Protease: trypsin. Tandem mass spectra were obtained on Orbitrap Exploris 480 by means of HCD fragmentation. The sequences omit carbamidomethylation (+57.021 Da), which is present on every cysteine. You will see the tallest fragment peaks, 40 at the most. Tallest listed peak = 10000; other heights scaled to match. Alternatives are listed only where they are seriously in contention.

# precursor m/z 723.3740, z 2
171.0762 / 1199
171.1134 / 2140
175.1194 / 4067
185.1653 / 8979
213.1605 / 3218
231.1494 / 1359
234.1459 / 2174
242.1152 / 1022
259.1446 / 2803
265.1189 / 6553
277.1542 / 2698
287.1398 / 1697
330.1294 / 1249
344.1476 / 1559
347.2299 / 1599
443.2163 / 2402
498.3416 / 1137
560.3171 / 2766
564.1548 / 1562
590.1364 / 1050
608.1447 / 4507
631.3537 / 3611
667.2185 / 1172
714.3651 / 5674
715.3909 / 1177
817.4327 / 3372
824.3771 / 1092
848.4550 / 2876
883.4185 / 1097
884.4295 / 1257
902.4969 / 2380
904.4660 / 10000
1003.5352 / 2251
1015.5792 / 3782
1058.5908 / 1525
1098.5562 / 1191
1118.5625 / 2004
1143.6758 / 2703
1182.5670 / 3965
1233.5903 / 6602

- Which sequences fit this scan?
    VIDDVSWAGQSIR (99%)

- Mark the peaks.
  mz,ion
175.1194,y1
560.3171,y5
631.3537,y6
817.4327,y7
904.4660,y8
1003.5352,y9
1118.5625,y10
1233.5903,y11
213.1605,b2
443.2163,b4
185.1653,a2
714.3651,p-18^2+
330.1294,int. DDV
344.1476,int. IDD

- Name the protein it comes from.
  AD domain-containing protein (101742083, A0A8R1WEE5), residues 123 to 135.